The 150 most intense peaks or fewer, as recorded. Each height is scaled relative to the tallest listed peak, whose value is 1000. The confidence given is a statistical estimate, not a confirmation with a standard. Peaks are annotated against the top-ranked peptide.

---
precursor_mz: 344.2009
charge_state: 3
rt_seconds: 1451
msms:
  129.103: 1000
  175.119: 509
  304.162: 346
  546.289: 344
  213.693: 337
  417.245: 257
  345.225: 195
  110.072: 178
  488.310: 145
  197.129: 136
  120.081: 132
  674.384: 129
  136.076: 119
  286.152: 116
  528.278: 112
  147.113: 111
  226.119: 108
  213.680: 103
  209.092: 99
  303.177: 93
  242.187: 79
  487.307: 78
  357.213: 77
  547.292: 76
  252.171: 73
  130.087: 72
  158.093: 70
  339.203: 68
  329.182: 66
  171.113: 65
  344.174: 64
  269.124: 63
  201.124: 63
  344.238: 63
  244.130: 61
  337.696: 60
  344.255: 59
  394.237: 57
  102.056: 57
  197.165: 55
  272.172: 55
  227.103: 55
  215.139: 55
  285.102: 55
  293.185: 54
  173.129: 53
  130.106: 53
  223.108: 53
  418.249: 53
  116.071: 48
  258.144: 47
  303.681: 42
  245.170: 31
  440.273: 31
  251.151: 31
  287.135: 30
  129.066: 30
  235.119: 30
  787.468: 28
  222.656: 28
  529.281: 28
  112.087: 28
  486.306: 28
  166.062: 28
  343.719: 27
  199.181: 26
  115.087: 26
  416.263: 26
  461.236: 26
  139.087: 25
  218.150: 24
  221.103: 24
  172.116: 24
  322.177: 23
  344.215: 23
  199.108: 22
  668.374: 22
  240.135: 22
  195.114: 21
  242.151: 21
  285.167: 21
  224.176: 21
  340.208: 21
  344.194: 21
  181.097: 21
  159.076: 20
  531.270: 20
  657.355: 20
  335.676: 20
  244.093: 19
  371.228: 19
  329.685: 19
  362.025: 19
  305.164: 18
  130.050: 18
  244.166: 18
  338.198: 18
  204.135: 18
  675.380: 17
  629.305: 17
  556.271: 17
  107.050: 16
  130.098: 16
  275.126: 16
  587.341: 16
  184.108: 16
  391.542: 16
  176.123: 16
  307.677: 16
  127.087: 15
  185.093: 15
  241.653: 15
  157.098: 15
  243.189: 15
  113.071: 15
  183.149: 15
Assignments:
175.119,y1 +R
304.162,y2 +E
417.245,y3 +I
546.289,y4 +E
674.384,y5 +K
337.696,y5^2
787.468,y6 +L
394.237,y6^2
244.130,b2 +DK
357.213,b3 +L
307.677,b5^2 +KE
158.093,y1-17
286.152,y2-18
287.135,y2-17
528.278,y4-18
657.355,y5-17
329.182,y5-17^2
226.119,b2-18
227.103,b2-17
339.203,b3-18
371.228,internal LKE
102.056,immonium E
112.087,immonium R-17
176.123,y1 13C
305.164,y2 13C
329.685,y5-17^2 13C
338.198,y5^2 13C
340.208,b3-18 13C
418.249,y3 13C
529.281,y4-18 13C
547.292,y4 13C
Assignment: DKLKEIER
Reliability: 99%
Alternative assignments: none found
PTMs: none; Calculated mass: 1029.5819 Da; Matched intensity: 37%; Cleavages seen: 6 of 7

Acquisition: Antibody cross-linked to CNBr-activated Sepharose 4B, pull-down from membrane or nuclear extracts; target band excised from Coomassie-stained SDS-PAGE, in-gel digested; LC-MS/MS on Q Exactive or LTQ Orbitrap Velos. Recorded for this sample: material: SDS-PAGE gel band of immunoprecipitate; treatment: immunoprecipitation with monoclonal antibody; extract: antibody pull-down, in-gel digest. Digested with trypsin. For these spectra the fragmentation method was HCD.